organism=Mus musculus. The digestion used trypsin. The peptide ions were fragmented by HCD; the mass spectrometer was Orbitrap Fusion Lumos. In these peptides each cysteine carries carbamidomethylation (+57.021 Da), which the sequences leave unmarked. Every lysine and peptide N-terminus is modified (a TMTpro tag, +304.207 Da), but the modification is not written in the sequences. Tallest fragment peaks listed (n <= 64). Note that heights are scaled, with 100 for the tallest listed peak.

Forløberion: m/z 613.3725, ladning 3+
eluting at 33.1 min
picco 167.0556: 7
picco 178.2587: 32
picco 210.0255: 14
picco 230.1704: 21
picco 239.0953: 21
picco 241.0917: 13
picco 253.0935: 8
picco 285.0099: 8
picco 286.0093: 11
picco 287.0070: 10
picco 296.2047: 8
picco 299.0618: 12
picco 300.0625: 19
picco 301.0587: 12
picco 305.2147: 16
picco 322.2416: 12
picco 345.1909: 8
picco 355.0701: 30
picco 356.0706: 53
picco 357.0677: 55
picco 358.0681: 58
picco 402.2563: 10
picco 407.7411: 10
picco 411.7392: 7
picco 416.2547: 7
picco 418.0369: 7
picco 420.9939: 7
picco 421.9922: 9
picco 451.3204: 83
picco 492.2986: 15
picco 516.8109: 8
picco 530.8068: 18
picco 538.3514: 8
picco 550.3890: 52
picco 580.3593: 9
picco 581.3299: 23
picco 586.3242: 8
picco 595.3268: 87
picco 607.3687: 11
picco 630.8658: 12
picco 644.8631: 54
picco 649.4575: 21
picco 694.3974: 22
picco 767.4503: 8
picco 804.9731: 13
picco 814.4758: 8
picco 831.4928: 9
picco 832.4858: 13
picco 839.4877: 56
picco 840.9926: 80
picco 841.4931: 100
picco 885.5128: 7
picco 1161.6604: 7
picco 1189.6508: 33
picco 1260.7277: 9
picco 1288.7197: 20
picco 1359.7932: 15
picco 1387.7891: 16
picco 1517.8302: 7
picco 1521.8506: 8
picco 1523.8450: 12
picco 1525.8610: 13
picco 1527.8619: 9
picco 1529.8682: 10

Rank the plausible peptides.
RIQEAGTEVVK
Confidence in the match: very high, 99%
Runners-up: none

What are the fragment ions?
y1 451.3204, y2 550.3890, y3 649.4575, b4^2 416.2547, b7^2 530.8068, b8 1189.6508, b8^2 595.3268, b9 1288.7197, b9^2 644.8631, b10 1387.7891, b10^2 694.3974, y10-H2O 1359.7932, b4-NH3 814.4758, b4-NH3^2 407.7411, b5-NH3 885.5128, b8-H2O^2 586.3242, a8 1161.6604, a9 1260.7277, parent-H2O^3 607.3687, intact tag 305.2147